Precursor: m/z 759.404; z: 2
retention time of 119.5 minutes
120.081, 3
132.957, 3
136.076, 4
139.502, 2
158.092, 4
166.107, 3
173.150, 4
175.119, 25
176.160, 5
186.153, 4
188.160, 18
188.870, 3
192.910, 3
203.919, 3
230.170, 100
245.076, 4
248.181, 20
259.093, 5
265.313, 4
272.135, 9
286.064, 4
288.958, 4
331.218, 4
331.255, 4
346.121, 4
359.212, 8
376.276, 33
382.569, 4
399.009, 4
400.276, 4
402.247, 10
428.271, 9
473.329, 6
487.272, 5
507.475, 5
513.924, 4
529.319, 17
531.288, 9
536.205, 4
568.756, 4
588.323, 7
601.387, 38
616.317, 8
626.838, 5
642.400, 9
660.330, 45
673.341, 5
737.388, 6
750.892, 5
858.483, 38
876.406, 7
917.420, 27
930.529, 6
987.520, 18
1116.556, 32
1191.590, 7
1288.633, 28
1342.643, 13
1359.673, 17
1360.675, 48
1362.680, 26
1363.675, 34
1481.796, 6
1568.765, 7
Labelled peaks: 175.12 = y1 +R, 402.25 = y3 +IN, 531.29 = y4 +E, 660.33 = y5 +E, 876.41 = y7 +TD, 1191.59 = y10 +TTL, 428.27 = b2 +(+229.16)-PT, 529.32 = b3 +T, 642.40 = b4 +L, 858.48 = b6 +TD, 987.52 = b7 +E, 1116.56 = b8 +E, 158.09 = y1-17, 272.14 = y2-17, 400.28 = a2, 750.89 = precursor-17^2+, 230.17 = whole tag
Match: (+229.16)-PTTLTDEEINR - 99%
Mods: a TMT 6/10/11-plex tag on the N-terminus
Chemical formula: C61[13C]4H109N16[15N]O24
Calculated monoisotopic mass: 1516.7936 Da
Intensity explained: 43%
Backbone bonds with an ion: 8 of 10
Neutral mass: 1516.793 Da

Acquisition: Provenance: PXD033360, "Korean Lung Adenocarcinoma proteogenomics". The sample was taken from Homo sapiens. Experimental condition: material: lung tissue; clinical group: never-smoker lung adenocarcinoma without EGFR or ALK alteration; extract: tryptic peptides, high-pH reversed-phase fraction, global proteome; fraction: 17. Proteins were cut into peptides with trypsin. Instrument: Q Exactive (fragmentation by HCD).